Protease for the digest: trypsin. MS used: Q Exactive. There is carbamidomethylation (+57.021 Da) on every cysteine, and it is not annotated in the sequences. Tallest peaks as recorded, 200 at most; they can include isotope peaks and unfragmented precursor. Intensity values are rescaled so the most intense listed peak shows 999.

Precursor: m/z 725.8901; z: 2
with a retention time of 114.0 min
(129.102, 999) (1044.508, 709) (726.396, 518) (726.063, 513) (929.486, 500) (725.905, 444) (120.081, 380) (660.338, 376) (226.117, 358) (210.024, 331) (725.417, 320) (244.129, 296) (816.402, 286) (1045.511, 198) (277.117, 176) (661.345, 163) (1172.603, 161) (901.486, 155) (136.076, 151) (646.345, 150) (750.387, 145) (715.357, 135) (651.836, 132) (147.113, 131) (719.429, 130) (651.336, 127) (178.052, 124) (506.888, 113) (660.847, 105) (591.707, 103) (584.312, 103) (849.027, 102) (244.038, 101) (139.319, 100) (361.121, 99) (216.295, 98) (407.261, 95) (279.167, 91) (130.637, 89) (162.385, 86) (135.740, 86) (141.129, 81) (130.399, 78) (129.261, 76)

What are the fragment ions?
- y2, 279.17
- y3, 407.26
- b5, 584.31
- b6, 715.36
- b7, 816.40
- b8, 929.49
- b9, 1044.51
- b10, 1172.60
- b11 2+, 660.34
- b11-H2O 2+, 651.34
- b11-NH3 2+, 651.84
- a8, 901.49
- int(DK), 244.13
- imm F, 120.08
- b9 iso1, 1045.51

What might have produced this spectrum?
IDRQAMTLDKFL, probability 99%